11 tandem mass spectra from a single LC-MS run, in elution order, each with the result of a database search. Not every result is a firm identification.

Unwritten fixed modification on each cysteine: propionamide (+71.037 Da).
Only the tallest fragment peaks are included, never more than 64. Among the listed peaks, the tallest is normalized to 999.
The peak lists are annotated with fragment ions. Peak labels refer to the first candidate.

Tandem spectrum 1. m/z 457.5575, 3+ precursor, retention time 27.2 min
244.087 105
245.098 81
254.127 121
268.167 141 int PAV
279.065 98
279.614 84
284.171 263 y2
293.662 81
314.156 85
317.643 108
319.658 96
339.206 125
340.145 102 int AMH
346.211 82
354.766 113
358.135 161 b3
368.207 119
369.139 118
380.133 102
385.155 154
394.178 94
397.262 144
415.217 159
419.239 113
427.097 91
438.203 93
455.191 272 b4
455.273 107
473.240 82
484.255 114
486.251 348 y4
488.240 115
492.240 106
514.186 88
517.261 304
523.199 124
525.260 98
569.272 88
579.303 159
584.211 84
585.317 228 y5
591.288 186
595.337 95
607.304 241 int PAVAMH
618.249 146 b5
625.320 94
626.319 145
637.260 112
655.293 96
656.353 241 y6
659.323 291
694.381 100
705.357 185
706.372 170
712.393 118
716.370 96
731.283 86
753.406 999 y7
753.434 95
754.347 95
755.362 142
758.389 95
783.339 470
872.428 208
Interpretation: NENPYPAVAMHK, probability 0.99
Modified residues: none; Formula: C60H91N17O18S; Bond coverage: 7 of 11; From protein: Myotubularin-related protein 5 (SBF1, O95248)

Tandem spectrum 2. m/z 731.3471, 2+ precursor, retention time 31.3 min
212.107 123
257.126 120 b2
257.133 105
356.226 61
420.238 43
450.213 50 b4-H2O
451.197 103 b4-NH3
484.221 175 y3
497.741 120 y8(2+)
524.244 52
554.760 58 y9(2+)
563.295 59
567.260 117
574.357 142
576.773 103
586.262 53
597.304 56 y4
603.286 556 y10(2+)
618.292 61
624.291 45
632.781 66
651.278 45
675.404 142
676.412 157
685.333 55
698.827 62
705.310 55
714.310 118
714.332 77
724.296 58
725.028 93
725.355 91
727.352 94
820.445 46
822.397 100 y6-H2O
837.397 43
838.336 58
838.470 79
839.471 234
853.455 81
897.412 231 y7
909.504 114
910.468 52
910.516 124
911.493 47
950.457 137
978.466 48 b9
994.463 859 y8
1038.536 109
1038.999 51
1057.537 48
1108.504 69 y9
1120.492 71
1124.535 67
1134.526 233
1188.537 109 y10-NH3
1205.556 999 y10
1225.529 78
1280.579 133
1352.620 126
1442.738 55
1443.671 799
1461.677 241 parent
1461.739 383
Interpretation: QQPNPGNELCYK, probability 0.99
Modified residues: only the fixed ones; Formula: C62H96N18O21S; Bond coverage: 6 of 11; From protein: Tubulin--tyrosine ligase-like protein 12 (TTLL12, Q14166)

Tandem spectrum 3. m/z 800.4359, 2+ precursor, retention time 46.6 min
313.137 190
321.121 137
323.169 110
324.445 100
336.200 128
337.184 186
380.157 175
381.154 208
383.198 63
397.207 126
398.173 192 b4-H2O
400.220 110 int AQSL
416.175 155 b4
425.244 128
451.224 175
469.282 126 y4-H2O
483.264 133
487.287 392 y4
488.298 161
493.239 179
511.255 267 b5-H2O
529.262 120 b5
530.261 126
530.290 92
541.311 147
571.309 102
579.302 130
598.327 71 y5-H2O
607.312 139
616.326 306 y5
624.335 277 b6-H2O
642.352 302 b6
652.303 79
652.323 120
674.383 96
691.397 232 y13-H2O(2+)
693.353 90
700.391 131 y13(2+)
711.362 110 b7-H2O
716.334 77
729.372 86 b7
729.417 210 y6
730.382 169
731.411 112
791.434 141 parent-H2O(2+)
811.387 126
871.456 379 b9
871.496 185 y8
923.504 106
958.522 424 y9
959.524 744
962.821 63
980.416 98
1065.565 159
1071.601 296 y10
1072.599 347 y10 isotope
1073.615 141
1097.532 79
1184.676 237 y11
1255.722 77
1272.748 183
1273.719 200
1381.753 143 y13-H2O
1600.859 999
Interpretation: EAQSLISAAIEPDKK, probability 0.99
Modified residues: none; Formula: C69H118N18O25; Bond coverage: 8 of 14; From protein: Serine/arginine-rich splicing factor 11 (SRSF11, Q05519)

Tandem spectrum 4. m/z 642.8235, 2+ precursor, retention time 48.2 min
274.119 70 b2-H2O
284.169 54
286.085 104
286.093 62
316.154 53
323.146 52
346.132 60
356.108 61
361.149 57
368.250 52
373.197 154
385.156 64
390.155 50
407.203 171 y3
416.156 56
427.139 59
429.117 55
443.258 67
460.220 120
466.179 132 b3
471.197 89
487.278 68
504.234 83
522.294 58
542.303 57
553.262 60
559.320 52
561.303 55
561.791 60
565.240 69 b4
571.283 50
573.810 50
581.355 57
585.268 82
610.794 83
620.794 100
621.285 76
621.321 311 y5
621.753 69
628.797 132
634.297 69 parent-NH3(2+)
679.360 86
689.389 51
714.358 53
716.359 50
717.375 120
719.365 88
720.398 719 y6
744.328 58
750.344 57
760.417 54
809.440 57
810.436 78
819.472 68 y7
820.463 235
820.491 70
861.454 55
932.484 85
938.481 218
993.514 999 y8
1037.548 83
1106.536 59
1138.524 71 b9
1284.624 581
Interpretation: YQCVVLTEMK, probability 0.99
Modified residues: only the fixed ones; Formula: C56H93N13O17S2; Bond coverage: 6 of 9; From protein: Ubiquitin-like modifier-activating enzyme 6 (UBA6, A0AVT1)

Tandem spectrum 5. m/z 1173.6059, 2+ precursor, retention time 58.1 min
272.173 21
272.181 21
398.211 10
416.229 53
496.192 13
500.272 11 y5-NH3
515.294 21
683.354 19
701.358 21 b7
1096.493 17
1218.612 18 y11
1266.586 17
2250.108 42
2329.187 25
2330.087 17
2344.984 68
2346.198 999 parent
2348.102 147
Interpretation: DSLASNIVNLTPQNQPHPTATK, probability 0.60

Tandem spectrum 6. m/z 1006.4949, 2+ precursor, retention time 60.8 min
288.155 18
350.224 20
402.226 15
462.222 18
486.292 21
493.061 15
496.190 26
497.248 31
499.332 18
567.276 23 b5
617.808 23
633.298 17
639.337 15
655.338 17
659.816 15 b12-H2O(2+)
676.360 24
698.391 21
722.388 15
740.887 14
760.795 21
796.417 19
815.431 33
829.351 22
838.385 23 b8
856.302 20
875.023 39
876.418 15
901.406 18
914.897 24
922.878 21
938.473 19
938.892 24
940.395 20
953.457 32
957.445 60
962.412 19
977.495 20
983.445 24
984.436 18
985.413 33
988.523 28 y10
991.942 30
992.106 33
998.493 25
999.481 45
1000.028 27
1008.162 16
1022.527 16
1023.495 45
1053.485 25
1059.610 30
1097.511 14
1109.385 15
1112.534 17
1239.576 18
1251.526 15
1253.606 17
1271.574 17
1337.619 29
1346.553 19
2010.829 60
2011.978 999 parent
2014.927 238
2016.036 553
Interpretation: HMQAVAEAWAQLQGSSAAR, probability 0.60 / NEDRHALHM[+15.9949]DYILVNR, probability 0.10

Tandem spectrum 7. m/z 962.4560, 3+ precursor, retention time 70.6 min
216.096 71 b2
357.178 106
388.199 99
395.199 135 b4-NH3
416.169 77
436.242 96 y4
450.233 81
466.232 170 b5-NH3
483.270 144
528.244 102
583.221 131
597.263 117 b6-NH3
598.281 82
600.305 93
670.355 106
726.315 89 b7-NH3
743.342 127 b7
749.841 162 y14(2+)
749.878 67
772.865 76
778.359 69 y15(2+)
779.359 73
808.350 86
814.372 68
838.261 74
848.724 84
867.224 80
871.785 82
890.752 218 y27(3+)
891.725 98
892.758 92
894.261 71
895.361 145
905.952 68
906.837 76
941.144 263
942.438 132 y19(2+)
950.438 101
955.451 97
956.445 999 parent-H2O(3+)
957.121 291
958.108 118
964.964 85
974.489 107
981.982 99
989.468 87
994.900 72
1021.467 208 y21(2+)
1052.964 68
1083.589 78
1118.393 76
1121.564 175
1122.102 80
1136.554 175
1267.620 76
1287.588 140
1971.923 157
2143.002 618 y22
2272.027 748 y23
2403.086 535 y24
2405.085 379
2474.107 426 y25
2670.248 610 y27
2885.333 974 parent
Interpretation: QSPVAMETASTGVAGVSSAMDHTFSTTSK, probability 0.90
Modified residues: none; Formula: C119H193N33O46S2; Bond coverage: 10 of 28; From protein: Reticulon-1 (RTN1, Q16799)

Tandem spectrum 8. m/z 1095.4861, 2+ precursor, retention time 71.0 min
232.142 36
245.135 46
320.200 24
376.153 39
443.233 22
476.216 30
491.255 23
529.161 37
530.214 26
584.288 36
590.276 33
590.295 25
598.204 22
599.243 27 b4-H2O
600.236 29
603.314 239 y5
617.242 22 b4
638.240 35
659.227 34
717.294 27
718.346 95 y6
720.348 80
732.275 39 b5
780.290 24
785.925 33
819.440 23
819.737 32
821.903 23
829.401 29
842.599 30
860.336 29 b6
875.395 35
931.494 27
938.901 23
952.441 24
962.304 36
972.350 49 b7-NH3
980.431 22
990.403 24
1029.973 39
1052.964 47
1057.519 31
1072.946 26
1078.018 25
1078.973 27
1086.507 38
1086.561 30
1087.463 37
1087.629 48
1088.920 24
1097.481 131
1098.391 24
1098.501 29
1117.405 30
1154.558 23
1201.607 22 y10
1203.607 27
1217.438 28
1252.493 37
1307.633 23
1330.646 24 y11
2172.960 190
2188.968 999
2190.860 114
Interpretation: QWQCDQEPCLVDPDMIK, probability 0.90
Modified residues: only the fixed ones; Formula: C93H144N24O31S3; Bond coverage: 6 of 16; From protein: Tubulointerstitial nephritis antigen-like (TINAGL1, Q9GZM7)

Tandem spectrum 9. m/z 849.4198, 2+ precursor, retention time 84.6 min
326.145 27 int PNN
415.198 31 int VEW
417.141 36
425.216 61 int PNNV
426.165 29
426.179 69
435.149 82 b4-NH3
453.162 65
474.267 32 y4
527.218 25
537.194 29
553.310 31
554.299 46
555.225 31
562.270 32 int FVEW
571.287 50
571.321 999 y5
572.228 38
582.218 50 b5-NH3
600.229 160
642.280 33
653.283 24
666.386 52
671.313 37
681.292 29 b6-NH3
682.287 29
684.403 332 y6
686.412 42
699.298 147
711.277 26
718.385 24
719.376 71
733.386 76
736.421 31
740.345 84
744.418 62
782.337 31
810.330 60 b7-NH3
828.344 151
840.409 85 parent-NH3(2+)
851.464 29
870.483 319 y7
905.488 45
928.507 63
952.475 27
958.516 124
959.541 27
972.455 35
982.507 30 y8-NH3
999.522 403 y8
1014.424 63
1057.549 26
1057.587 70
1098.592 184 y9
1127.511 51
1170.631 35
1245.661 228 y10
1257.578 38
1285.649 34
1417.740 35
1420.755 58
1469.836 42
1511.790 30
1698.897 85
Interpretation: NSSYFVEWIPNNVK via the M+1 peak, probability 0.90
Modified residues: none; Formula: C79H113N19O23; Bond coverage: 7 of 13

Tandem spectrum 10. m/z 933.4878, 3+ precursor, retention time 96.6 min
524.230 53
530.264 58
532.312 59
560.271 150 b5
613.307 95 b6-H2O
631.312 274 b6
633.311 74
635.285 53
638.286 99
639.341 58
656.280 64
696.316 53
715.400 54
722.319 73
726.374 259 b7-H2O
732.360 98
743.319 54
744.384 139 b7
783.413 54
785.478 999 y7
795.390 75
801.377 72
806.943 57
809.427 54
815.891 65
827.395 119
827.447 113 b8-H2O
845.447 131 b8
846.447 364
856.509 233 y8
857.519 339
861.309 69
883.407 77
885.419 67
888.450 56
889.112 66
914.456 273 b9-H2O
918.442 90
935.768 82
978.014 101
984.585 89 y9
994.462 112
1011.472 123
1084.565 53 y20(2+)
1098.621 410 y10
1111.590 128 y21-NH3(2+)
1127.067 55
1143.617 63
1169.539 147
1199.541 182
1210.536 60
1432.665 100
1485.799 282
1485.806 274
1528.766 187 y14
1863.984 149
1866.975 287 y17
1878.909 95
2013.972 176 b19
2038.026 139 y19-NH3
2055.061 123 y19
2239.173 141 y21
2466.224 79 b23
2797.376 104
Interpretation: TLVDMALTSPLQDDSINQAPLEIVSK, probability 0.90
Modified residues: none; Formula: C121H204N30O43S; Bond coverage: 11 of 25; From protein: C-Maf-inducing protein (CMIP, Q8IY22)

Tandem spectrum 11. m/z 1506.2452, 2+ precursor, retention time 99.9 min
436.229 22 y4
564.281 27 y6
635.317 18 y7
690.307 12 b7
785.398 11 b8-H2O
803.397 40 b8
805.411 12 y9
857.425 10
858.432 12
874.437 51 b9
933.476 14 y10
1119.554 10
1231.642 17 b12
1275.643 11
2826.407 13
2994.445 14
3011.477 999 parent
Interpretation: VSM[+15.9949]ELGGLAPFIVFDSANVDQAVAGAMASK, probability 0.90
Modified residues: oxidation on M3; Formula: C132H211N33O43S2; Bond coverage: 9 of 29; From protein: Succinate-semialdehyde dehydrogenase, mitochondrial (ALDH5A1, P51649)

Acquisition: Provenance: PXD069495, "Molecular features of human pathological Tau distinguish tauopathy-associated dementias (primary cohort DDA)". Sample origin: Homo sapiens. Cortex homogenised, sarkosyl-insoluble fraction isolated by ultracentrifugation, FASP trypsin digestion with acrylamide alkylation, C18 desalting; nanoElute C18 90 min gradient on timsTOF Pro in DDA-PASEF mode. Recorded for this sample: material: cerebral cortex; clinical group: chronic traumatic encephalopathy; extract: sarkosyl-insoluble fraction. Proteolysis was carried out with trypsin. The peptides were measured on timsTOF Pro.